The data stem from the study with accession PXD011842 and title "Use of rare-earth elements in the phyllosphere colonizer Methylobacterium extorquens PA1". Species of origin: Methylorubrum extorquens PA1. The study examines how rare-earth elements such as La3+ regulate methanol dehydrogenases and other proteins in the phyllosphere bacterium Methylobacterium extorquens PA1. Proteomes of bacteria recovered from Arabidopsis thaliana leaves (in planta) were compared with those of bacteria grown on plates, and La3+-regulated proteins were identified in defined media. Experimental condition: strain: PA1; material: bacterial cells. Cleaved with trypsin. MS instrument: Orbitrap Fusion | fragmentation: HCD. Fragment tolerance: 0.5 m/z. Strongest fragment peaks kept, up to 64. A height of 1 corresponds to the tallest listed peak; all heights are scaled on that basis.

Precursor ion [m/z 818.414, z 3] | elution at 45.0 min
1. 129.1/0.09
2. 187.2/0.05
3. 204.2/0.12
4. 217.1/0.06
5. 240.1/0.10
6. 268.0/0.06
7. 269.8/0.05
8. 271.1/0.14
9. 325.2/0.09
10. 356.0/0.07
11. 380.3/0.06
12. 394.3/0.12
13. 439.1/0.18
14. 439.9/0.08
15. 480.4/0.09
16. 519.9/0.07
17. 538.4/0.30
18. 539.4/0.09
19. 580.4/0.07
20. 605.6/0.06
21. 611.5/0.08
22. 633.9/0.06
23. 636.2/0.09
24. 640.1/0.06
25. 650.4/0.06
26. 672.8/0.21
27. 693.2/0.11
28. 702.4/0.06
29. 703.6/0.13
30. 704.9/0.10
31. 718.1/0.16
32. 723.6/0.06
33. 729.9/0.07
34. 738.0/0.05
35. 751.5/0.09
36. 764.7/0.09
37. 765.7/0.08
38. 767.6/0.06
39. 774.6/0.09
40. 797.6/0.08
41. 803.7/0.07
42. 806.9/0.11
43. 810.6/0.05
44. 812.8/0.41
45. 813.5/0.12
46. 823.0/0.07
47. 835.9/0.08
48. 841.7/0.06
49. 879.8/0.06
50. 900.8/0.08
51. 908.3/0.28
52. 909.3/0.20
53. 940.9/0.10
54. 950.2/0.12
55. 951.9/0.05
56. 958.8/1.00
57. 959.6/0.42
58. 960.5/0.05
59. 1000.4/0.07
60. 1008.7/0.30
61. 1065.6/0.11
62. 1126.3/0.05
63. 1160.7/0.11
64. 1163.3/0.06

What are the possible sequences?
{"(pyro)-QGVGNVTGNDKLQAEGKAQELEGK": "99%"}

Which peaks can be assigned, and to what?
129.1 (y1-H2O), 187.2 (y2-NH3), 204.2 (y2), 240.1 (a3), 268.0 (b3), 325.2 (b4), 439.1 (b5), 480.4 (y9^2), 538.4 (b6), 539.4 (b6 iso1), 580.4 (y11^2), 672.8 (y19^3), 703.6 (y6), 774.6 (y7), 812.8 (precursor-H2O^3), 813.5 (y15-H2O^2), 879.8 (y16^2), 908.3 (y17^2), 958.8 (y18^2)